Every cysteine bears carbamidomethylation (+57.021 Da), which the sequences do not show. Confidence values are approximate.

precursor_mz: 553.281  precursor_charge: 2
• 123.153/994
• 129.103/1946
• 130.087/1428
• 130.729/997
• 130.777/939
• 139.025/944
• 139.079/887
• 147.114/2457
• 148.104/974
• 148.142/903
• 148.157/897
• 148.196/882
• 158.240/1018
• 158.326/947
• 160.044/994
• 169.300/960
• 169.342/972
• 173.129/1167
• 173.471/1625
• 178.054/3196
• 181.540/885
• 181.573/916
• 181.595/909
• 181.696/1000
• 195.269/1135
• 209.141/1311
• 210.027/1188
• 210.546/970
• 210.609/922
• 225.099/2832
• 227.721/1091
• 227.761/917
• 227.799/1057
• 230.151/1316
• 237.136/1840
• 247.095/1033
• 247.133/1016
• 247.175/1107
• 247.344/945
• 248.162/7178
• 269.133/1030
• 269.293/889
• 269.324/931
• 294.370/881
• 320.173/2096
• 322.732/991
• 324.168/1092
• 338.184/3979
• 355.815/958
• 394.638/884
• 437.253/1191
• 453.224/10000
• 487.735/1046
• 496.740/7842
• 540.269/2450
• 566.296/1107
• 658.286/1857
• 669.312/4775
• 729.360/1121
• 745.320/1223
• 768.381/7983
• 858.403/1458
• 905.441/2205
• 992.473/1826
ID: ISHVEYETK [99%]
Molecular formula: C49H76N12O17
Calculated mass: 1104.5451 Da
Backbone bonds with an ion: 8 of 8
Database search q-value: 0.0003
Specificity: one end was not made by the enzyme
Order not fixed by the main ion series: none
Matched peaks:
• 123.153/994 <?>
• 129.103/1946 <y1-H2O>
• 130.087/1428 <y1-NH3>
• 130.729/997 <?>
• 130.777/939 <?>
• 139.025/944 <?>
• 139.079/887 <?>
• 147.114/2457 <y1>
• 148.104/974 <?>
• 148.142/903 <?>
• 148.157/897 <?>
• 148.196/882 <?>
• 158.240/1018 <?>
• 158.326/947 <?>
• 160.044/994 <?>
• 169.300/960 <?>
• 169.342/972 <?>
• 173.129/1167 <a2>
• 173.471/1625 <?>
• 178.054/3196 <?>
• 181.540/885 <?>
• 181.573/916 <?>
• 181.595/909 <?>
• 181.696/1000 <?>
• 195.269/1135 <?>
• 209.141/1311 <int. HV-CO>
• 210.027/1188 <?>
• 210.546/970 <?>
• 210.609/922 <?>
• 225.099/2832 <int. SH>
• 227.721/1091 <?>
• 227.761/917 <?>
• 227.799/1057 <?>
• 230.151/1316 <y2-H2O>
• 237.136/1840 <int. HV>
• 247.095/1033 <?>
• 247.133/1016 <?>
• 247.175/1107 <?>
• 247.344/945 <?>
• 248.162/7178 <y2>
• 269.133/1030 <?>
• 269.293/889 <?>
• 269.324/931 <?>
• 294.370/881 <?>
• 320.173/2096 <b3-H2O>
• 322.732/991 <?>
• 324.168/1092 <int. SHV>
• 338.184/3979 <b3>
• 355.815/958 <?>
• 394.638/884 <?>
• 437.253/1191 <b4>
• 453.224/10000 <y7^2>
• 487.735/1046 <y8-H2O^2>
• 496.740/7842 <y8^2>
• 540.269/2450 <y4>
• 566.296/1107 <b5>
• 658.286/1857 <?>
• 669.312/4775 <y5>
• 729.360/1121 <b6>
• 745.320/1223 <?>
• 768.381/7983 <y6>
• 858.403/1458 <b7>
• 905.441/2205 <y7>
• 992.473/1826 <y8>

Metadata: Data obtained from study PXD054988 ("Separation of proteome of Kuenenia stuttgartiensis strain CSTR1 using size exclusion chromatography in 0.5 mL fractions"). Sample: Candidatus Kuenenia stuttgartensis. Conditions of this sample: run type: fraction series; strain: CSTR1; material: cell extract; extract: size exclusion fraction F18 (0.5 mL); fraction: F18. Proteolysis: trypsin. Spectra were recorded on Orbitrap Fusion using HCD fragmentation.